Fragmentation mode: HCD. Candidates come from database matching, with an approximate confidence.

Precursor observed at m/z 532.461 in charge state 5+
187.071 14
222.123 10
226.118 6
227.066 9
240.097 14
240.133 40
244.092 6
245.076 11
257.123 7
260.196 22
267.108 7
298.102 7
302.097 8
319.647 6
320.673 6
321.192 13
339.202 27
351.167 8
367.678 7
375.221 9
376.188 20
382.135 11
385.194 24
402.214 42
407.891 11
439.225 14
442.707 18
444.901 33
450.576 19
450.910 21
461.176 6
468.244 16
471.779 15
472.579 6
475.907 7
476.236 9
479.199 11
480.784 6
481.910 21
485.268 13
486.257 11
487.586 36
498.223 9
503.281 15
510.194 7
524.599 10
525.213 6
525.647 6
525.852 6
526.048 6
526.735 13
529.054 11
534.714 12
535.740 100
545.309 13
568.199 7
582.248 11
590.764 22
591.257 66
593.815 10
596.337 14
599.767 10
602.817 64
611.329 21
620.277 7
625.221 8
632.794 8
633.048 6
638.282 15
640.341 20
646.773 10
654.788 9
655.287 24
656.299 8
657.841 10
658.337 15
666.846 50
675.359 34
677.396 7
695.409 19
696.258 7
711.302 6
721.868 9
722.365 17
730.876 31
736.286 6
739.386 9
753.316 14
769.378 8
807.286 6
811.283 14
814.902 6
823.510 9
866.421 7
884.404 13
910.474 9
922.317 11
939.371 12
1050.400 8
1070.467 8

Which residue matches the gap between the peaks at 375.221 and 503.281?
The separation is 128.060, consistent with glutamine (Q) at residue mass 128.059.

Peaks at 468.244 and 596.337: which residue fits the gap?
The interval measures 128.093 and matches lysine (K), residue mass 128.095.

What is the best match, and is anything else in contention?
[Gln->pyro-Glu]-QKVEKVKHEDQQQGEDEHQDKI
Probability correct: 99%
Competing matches: none in contention

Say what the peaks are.
  260.196 y2
  375.221 y3
  503.281 y4
  640.341 y5
  320.673 y5^2+
  769.378 y6
  385.194 y6^2+
  884.404 y7
  442.707 y7^2+
  1070.467 y9
  535.740 y9^2+
  599.767 y10^2+
  240.133 b2
  339.202 b3
  468.244 b4
  596.337 b5
  695.409 b6
  480.784 b8^2+
  545.309 b9^2+
  602.817 b10^2+
  402.214 b10^3+
  666.846 b11^2+
  444.901 b11^3+
  730.876 b12^2+
  487.586 b12^3+
  485.268 y4-H2O
  486.257 y4-NH3
  376.188 y6-H2O^2+
  498.223 y8-H2O^2+
  526.735 y9-H2O^2+
  590.764 y10-H2O^2+
  591.257 y10-NH3^2+
  654.788 y11-H2O^2+
  222.123 b2-H2O
  321.192 b3-H2O
  677.396 b6-H2O
  471.779 b8-H2O^2+
  593.815 b10-H2O^2+
  657.841 b11-H2O^2+
  658.337 b11-NH3^2+
  721.868 b12-H2O^2+
  722.365 b12-NH3^2+
  814.902 b14-NH3^2+
  529.054 p-NH3^5+
  187.071 internal-GE
  227.066 internal-ED-H2O
  244.092 internal-DQ
  245.076 internal-ED
  257.123 internal-QQ
  267.108 internal-HE
  302.097 internal-GED
  382.135 internal-HED
  510.194 internal-HEDQ